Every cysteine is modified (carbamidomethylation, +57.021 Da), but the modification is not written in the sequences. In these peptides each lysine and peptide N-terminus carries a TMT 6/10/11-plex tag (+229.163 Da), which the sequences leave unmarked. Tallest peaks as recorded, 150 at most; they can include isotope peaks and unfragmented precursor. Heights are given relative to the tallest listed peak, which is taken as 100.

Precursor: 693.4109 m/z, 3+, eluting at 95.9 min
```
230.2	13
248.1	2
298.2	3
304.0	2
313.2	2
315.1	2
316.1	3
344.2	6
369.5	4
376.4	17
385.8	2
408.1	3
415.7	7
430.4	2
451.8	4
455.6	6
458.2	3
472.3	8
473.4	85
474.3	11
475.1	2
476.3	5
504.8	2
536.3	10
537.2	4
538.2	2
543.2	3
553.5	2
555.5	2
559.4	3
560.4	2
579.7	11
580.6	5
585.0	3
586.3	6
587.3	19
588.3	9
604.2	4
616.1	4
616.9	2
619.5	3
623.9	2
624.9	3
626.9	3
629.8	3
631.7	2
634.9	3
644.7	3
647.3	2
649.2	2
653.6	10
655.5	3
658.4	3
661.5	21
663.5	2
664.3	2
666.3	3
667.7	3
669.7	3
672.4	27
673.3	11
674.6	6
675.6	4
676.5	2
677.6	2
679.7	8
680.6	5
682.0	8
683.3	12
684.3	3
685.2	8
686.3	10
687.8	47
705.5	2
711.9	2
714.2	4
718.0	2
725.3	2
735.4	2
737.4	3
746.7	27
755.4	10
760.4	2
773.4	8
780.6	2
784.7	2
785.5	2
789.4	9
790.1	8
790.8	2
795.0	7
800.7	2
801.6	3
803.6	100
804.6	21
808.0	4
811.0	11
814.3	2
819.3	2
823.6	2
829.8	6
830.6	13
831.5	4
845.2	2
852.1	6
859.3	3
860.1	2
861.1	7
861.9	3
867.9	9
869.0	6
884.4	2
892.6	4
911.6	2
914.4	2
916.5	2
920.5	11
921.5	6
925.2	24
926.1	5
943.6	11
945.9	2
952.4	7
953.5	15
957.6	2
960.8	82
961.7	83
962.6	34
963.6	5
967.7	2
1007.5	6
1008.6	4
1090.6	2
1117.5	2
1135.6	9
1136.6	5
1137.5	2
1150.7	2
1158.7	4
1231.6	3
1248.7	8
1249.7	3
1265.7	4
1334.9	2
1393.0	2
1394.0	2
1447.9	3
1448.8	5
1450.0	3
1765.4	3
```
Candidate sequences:
- NNEVSFSQIKPK | 0.99
Calculated mass: 2077.2140 Da | Mass error: -1.5 ppm | Intensity explained: 40%
Fragment matches:
  376.4 y(1) +K
  473.4 y(2) +P
  830.6 y(3) +K
  943.6 y(4) +I
  536.3 y(5)++ +Q
  1158.7 y(6) +S
  653.6 y(7)++ +F
  1393.0 y(8) +S
  746.7 y(9)++ +V
  811.0 y(10)++ +E
  867.9 y(11)++ +N
  344.2 b(1) +N
  587.3 b(3) +NE
  686.3 b(4) +V
  773.4 b(5) +S
  920.5 b(6) +F
  1007.5 b(7) +S
  1135.6 b(8) +Q
  1248.7 b(9) +I
  803.6 b(10)++ +K
  852.1 b(11)++ +P
  755.4 b(5)-H2O
  687.8 precursor-H2O+++
  474.3 y(2) isotope
  588.3 b(3) isotope
  831.5 y(3) isotope
  921.5 b(6) isotope
  1008.6 b(7) isotope
  1136.6 b(8) isotope
  1249.7 b(9) isotope
  1394.0 y(8) isotope

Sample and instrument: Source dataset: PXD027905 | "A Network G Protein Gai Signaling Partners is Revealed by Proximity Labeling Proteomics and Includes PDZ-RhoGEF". Sample origin: Homo sapiens. Protein cleavage by trypsin. Spectra were recorded on Orbitrap Fusion using CID fragmentation. Expect fragment mass errors of up to 0.5 m/z.